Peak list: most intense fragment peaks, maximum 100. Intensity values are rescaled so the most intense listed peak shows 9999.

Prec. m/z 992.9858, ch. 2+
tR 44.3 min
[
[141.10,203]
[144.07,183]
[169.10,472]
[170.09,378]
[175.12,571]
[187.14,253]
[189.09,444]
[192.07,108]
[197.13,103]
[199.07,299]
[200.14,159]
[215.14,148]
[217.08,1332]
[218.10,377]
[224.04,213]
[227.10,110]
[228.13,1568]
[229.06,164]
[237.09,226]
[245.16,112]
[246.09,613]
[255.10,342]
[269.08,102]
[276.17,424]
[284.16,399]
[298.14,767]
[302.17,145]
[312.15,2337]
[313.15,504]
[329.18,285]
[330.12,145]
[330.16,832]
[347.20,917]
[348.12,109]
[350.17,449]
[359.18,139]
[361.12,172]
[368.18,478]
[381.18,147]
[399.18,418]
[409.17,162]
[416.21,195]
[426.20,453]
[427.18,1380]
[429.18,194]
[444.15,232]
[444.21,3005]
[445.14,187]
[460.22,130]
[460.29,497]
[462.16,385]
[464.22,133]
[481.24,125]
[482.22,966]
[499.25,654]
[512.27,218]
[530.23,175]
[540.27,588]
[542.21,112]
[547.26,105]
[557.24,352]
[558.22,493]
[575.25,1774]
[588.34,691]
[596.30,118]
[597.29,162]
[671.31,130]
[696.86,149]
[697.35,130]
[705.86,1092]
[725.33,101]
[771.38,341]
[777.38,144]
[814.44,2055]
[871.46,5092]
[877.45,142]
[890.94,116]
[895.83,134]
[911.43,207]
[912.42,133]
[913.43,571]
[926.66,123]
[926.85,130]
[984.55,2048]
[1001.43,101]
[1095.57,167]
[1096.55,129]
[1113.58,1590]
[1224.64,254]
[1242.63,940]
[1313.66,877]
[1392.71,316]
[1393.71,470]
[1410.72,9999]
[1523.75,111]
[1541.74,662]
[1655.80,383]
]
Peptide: DTINMPAEELGPEQLATR
Estimated confidence: 99%
Chemical formula: C83H137N23O31S | Monoisotopic mass: 1983.9572 Da | Share of listed intensity explained: 80% | Bonds covered: 15 of 17 | Measured neutral mass: 1983.957 Da | Stretches of unproven order: D1-T2, P12-E13
Peak labels:
141.10	int PA-CO
169.10	int PA
175.12	y1
187.14	int TI-CO
189.09	a2
197.13	int TI-H2O
199.07	b2-H2O
200.14	int IN-CO
215.14	int TI
217.08	b2
218.10	int NM-CO
227.10	int PE
228.13	int IN
246.09	int NM
276.17	y2
298.14	int PAE
302.17	a3
312.15	b3-H2O
329.18	int TIN
330.16	b3
347.20	y3
416.21	a4
426.20	b4-H2O
427.18	b4-NH3
429.18	int MPAE
444.21	b4
460.22	int TINM
460.29	y4
557.24	b5-H2O
558.22	b5-NH3
575.25	b5
588.34	y5
597.29	int PAEELG
696.86	y13-H2O^2
697.35	y13-NH3^2
705.86	y13^2
725.33	b7-H2O
771.38	y14^2
814.44	y7
871.46	y8
984.55	y9
1001.43	b9
1095.57	y10-H2O
1096.55	y10-NH3
1113.58	y10
1242.63	y11
1313.66	y12
1392.71	y13-H2O
1393.71	y13-H2O M+1
1410.72	y13
1523.75	y14-H2O
1655.80	y15

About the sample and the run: Cleaved with trypsin. Measurements were performed with Q Exactive HF as the instrument.